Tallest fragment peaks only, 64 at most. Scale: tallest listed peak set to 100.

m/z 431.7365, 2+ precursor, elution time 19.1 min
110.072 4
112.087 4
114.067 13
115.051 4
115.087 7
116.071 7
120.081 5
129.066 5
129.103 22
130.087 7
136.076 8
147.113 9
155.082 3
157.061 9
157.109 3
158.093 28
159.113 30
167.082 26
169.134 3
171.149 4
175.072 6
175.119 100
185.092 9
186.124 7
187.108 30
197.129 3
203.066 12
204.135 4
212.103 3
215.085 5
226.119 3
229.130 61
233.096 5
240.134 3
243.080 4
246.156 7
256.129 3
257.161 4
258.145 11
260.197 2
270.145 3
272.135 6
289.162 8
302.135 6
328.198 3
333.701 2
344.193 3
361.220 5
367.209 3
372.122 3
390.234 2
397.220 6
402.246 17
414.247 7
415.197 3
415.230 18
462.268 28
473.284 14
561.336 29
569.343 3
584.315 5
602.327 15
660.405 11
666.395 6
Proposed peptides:
- SDVVTSVR (almost certain, 98%)
Chemical formula: C35H63N11O14
Calculated monoisotopic mass: 861.4556 Da
Precursor mass error: +3.3 ppm
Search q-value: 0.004
From protein: Ornithine aminotransferase, mitochondrial (Oat, P29758)
Position in protein: 365-372
Protein's organism: Mus musculus
Cleavage: one end was not made by the enzyme
Order taken from the database: S1-D2, S6-V7
Peak labels: 112.087 [immonium R-NH3]; 157.109 [y1-H2O+]; 158.093 [y1-NH3+]; 175.072 [a2+]; 175.119 [y1+]; 203.066 [b2+]; 257.161 [y2-NH3+]; 302.135 [b3+]; 344.193 [y3-NH3+]; 361.220 [y3+]; 462.268 [y4+]; 561.336 [y5+]; 660.405 [y6+]

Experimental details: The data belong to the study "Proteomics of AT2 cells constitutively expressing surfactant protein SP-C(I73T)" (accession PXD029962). The sample analysed here came from Mus musculus. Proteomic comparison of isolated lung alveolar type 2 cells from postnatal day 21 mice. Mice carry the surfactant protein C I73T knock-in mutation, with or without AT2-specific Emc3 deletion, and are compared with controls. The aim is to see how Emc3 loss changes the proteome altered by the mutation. Conditions of this sample: strain: C57BL/6J; material: isolated lung alveolar type 2 cells; genotype: wild type (WT/CreERT). Digestion: trypsin. Precursors were fragmented using HCD; instrument: Q Exactive HF.